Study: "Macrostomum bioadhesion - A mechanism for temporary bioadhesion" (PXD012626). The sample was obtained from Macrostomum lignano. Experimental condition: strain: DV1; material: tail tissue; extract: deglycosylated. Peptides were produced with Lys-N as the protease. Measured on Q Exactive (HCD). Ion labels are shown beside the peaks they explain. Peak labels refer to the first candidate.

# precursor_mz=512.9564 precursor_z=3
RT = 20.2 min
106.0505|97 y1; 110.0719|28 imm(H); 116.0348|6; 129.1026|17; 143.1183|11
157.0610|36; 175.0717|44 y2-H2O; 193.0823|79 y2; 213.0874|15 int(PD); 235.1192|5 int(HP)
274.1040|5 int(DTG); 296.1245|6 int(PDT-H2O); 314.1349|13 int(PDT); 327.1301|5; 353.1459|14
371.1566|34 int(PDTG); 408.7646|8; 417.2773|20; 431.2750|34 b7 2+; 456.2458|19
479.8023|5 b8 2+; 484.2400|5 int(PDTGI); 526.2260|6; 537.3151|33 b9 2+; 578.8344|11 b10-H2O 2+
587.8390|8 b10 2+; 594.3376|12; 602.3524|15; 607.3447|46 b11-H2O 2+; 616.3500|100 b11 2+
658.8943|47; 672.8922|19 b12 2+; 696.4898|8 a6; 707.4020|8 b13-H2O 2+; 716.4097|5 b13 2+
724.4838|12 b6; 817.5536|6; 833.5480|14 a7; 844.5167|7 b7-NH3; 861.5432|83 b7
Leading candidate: KVLRQVHPDTGISS
How sure: 99%
Molecular formula: C66H113N21O21; Matched intensity: 77%; Cleavages seen: 8 of 13; Observed mass: 1535.847 Da; Residues whose order the peaks leave open: K1-V6